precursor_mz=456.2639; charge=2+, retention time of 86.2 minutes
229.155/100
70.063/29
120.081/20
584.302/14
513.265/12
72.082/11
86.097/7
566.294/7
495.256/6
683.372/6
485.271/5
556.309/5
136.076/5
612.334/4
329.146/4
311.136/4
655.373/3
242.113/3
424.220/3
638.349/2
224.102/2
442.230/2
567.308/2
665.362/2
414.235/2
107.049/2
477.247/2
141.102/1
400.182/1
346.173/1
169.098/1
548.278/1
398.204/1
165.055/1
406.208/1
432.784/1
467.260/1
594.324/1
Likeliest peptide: APSGSLAVPL
Est. probability: 55%
Alternative assignments: PSGSLAVPLA, probability 45%
Another sequence also explains some of the peaks.
Precursor neutral mass: 910.513 Da
Explained peaks, assuming the first: 72.082 V immonium, 86.097 L/I immonium, 141.102 a2, 169.098 b2, 224.102 internal PSG-H2O, 229.155 y2, 242.113 internal PSG, 329.146 internal PSGS, 400.182 b5, 442.230 internal PSGSL, 485.271 a6, 495.256 b6-H2O, 513.265 b6, 556.309 a7, 566.294 b7-H2O, 584.302 b7, 655.373 a8, 665.362 b8-H2O, 683.372 b8

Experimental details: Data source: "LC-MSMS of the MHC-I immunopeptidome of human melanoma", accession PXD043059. The specimen is from Homo sapiens. Sample conditions: extract: MHC class I immunoprecipitated peptides. The peptides went into the measurement without being digested by a protease. These spectra were measured on orbitrap.